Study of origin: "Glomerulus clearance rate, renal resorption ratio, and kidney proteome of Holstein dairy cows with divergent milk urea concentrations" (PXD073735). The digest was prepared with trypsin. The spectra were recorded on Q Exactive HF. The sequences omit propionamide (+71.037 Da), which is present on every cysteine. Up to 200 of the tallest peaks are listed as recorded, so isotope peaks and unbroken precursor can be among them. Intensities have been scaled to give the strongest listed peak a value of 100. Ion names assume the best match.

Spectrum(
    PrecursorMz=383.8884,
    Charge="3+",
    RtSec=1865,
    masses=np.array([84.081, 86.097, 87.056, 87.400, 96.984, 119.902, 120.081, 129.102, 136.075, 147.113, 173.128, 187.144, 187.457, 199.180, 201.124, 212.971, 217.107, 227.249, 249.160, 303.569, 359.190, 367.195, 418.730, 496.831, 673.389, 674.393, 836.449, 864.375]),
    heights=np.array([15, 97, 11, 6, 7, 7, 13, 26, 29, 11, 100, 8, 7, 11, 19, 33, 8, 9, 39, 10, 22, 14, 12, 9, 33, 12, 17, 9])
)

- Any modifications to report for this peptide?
  No, none.

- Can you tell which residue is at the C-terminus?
  K (lysine).

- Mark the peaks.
  84.08 (imm. K-NH3), 86.10 (imm. L/I), 129.10 (y1-H2O), 136.08 (imm. Y), 147.11 (y1), 173.13 (a2), 201.12 (b2), 359.19 (y3), 418.73 (y7(2+)), 673.39 (y6), 674.39 (y6+i), 836.45 (y7)

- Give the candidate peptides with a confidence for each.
  SLIYSVKPDK (high, 99%)